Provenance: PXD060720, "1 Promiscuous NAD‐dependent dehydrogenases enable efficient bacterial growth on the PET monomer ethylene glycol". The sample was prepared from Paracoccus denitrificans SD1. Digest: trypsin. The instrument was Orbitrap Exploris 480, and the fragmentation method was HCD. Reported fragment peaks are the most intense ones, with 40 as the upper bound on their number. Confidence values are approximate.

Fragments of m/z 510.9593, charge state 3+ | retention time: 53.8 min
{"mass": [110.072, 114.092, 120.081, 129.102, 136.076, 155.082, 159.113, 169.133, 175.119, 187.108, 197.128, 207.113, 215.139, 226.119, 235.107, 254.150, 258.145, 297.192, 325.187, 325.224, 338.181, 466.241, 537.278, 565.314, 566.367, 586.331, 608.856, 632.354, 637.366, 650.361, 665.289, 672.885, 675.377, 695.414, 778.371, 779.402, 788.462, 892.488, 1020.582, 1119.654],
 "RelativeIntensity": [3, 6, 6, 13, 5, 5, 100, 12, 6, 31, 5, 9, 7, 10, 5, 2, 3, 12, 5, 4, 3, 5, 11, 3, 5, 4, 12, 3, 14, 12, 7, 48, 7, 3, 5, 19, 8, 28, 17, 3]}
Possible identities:
- SVAGPVKLELAQYR (prob. 99%)
Elemental formula: C69H115N19O20
Monoisotopic mass: 1529.8566 Da
Intensity explained: 78%
Bond coverage: 12 of 13
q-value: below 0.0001
Protein: ATP synthase subunit alpha (atpA, A1B8N8)
Protein positions: 386-399
Measured neutral mass: 1529.856 Da
Order taken from the database: S1-V2
Peak identities: Imm-Y 136.08, GP internal 155.08, a2 159.11, PV-CO internal 169.13, y1 175.12, b2 187.11, PV internal 197.13, AGP internal 226.12, GPV internal 254.15, b3 258.15, VAGP internal 325.19, PVK internal 325.22, y2 338.18, y3 466.24, y4 537.28, y10^2+ 608.86, y11^2+ 637.37, y5 650.36, y12^2+ 672.89, y6 779.40, y7 892.49, y8 1020.58, y9 1119.65